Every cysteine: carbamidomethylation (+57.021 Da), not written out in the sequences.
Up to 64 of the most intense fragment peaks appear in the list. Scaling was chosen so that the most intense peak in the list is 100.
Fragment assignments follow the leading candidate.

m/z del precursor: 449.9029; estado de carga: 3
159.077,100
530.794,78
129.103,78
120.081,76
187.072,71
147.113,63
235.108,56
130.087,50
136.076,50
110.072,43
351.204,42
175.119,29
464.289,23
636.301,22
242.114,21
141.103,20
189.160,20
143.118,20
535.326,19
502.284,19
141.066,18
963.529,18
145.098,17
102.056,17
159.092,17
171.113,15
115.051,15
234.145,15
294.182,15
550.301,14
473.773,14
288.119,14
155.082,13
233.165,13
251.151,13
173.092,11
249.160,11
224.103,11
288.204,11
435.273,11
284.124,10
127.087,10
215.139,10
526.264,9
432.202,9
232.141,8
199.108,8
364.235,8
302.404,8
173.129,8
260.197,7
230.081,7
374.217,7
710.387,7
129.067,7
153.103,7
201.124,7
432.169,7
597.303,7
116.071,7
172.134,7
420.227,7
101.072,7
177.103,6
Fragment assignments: {"y1 +K": 147.113, "y2 +F": 294.182, "y3 +G": 351.204, "y4 +L": 464.289, "y5 +A": 535.326, "y8 +GEK[GG]": 963.529, "y9^2+ +P": 530.794, "b2 +DA": 187.072, "b3 +T": 288.119, "y1-H2O": 129.103, "y1-NH3": 130.087, "a2": 159.077, "internal PG-CO": 127.087, "internal LG-CO": 143.118, "internal AT-CO": 145.098, "internal PG": 155.082, "internal LG": 171.113, "internal AT": 173.092, "internal TP": 199.108, "internal PGE": 284.124, "internal PGEK[GG]": 526.264, "internal PGEK[GG]A": 597.303, "internal PGEK[GG]AL": 710.387, "immonium E": 102.056, "immonium F": 120.081}
Match: DATPGEK[GG]ALGFK (confidence 99%)
Modifications: a diglycine remnant of ubiquitin on K7 | Chemical formula: C59H94N16O20 | Calculated monoisotopic mass: 1346.6830 Da | Backbone bonds with an ion: 8 of 11 | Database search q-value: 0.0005 | Protein match: DNA excision repair protein ERCC-6-like (ERCC6L, Q2NKX8) | Species: Homo sapiens | Precursor neutral mass: 1346.687 Da | Residues whose order the peaks leave open: D1-A2, G5-K7

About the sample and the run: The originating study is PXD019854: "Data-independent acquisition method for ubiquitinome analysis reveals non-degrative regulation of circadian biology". The biological source of the sample is Homo sapiens. Recorded for this sample: strain: U2OS; material: cells; treatment: MG132 (proteasome inhibitor); dose: 10 µM; time: 4 h; medium: DMEM with 10% fetal bovine serum; extract: diGly (K-ε-GG) antibody enrichment; fraction: pool P2. Peptides were produced with trypsin as the protease. These are HCD spectra acquired on Q Exactive.